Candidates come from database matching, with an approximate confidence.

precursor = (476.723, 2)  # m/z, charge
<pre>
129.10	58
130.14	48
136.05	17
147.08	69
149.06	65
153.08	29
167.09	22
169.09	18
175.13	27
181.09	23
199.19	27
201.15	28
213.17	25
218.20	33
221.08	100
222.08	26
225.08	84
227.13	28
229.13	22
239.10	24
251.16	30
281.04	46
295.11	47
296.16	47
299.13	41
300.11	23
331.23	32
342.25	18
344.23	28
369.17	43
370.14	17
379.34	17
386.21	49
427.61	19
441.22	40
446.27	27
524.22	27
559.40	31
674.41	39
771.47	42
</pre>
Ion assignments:
147.08: y1
129.10: y1-H2O
386.21: y7++
296.16: b3-H3PO4
771.47: y7
674.41: y6
218.20: y2
331.23: y3
559.40: y5
251.16: a2
201.15: y2-NH3
446.27: y4
524.22: b5-H3PO4
181.09: b2-H3PO4
Sequence: T[+79.9663]PDIDLAK (secure)
Modifications: phosphorylation on T1 | Chemical formula: C38H66N9O17P | Monoisotopic mass: 951.4314 Da | Explained intensity: 37% | From protein: Neural cell adhesion molecule 1 (Ncam1, P13595) | Location: 1030-1037 | Organism: Mus musculus | Neutral mass: 951.431 Da

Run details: Species sampled: Mus musculus. Data were collected on Orbitrap Fusion Lumos. MS2 resolution: low (0.5 m/z tolerance).